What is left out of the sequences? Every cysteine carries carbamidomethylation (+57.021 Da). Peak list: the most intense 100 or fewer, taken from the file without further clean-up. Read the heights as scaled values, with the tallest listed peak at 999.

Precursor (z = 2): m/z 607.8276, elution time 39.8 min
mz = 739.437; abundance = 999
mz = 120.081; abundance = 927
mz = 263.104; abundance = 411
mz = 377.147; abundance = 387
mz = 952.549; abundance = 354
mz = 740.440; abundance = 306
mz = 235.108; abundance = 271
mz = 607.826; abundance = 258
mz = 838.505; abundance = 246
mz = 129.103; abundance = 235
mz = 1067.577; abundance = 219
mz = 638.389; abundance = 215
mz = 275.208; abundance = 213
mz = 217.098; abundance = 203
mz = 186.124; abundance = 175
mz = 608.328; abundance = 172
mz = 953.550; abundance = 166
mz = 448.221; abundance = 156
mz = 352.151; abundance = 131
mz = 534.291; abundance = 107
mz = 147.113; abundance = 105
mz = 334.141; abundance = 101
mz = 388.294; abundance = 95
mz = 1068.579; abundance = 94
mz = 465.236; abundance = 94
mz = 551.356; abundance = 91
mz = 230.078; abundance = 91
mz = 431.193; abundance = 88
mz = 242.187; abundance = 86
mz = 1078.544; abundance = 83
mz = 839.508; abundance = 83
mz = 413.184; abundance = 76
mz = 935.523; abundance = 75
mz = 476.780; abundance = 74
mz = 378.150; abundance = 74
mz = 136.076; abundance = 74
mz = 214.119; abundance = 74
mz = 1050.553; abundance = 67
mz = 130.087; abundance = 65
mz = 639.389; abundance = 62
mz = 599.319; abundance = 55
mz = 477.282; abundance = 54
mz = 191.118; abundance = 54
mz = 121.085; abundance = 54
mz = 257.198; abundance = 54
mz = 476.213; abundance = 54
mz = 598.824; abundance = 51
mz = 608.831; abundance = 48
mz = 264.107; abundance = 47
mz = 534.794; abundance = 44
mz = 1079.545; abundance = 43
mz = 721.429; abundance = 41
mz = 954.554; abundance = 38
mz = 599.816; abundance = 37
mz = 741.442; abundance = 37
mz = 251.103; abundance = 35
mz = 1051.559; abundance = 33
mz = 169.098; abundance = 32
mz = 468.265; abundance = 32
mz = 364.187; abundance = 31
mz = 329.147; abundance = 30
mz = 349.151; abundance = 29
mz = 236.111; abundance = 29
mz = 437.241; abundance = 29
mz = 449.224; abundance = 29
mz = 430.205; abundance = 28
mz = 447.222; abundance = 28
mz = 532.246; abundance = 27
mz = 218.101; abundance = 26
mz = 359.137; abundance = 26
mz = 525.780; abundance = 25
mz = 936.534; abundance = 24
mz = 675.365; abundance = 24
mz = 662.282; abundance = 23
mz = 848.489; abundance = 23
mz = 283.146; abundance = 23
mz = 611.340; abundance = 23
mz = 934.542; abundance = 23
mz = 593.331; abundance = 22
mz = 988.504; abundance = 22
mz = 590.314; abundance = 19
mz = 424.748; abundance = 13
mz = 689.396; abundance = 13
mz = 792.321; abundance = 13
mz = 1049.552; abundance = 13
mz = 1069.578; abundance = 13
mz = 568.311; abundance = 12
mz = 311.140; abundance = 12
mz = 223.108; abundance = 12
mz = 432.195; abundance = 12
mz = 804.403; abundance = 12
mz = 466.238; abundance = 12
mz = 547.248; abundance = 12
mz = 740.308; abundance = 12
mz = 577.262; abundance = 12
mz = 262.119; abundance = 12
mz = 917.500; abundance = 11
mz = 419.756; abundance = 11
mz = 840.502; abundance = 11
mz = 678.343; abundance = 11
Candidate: FDNVTSYLKK [99%]
Monoisotopic mass: 1213.6343 Da
Matched intensity: 89%
Bond coverage: 9 of 9
Protein match: tRNA (guanine-N(7)-)-methyltransferase non-catalytic subunit WDR4 (WDR4, P57081)
Fragment assignments: 147.113 -> y1; 275.208 -> y2; 388.294 -> y3; 551.356 -> y4; 638.389 -> y5; 739.437 -> y6; 838.505 -> y7; 419.756 -> y7++; 952.549 -> y8; 476.780 -> y8++; 1067.577 -> y9; 534.291 -> y9++; 263.104 -> b2; 377.147 -> b3; 476.213 -> b4; 577.262 -> b5; 129.103 -> y1-H2O; 130.087 -> y1-NH3; 257.198 -> y2-H2O; 721.429 -> y6-H2O; 934.542 -> y8-H2O; 935.523 -> y8-NH3; 468.265 -> y8-NH3++; 1050.553 -> y9-NH3; 525.780 -> y9-NH3++; 359.137 -> b3-H2O; 235.108 -> a2; 349.151 -> a3; 448.221 -> a4; 598.824 -> precursor-H2O++; 599.319 -> precursor-NH3++; 607.826 -> precursor++; 186.124 -> int(NV-CO); 214.119 -> int(NV); 223.108 -> int(SY-CO); 230.078 -> int(DN); 242.187 -> int(LK); 251.103 -> int(SY); 329.147 -> int(DNV); 334.141 -> int(TSY-H2O); 352.151 -> int(TSY); 364.187 -> int(SYL); 465.236 -> int(TSYL); 120.081 -> immonium F; 136.076 -> immonium Y; 121.085 -> immonium F isotope; 236.111 -> a2 isotope; 264.107 -> b2 isotope; 378.150 -> b3 isotope; 449.224 -> a4 isotope; 466.238 -> int(TSYL) isotope; 477.282 -> y8++ isotope; 534.794 -> y9++ isotope; 599.816 -> precursor-NH3++ isotope; 608.328 -> precursor++ isotope; 608.831 -> precursor++ 2nd isotope; 639.389 -> y5 isotope; 740.440 -> y6 isotope; 741.442 -> y6 2nd isotope; 839.508 -> y7 isotope; 936.534 -> y8-NH3 isotope; 953.550 -> y8 isotope; 954.554 -> y8 2nd isotope; 1051.559 -> y9-NH3 isotope; 1068.579 -> y9 isotope; 1069.578 -> y9 2nd isotope

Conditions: Organism(s): Homo sapiens. How were the ions fragmented? By HCD.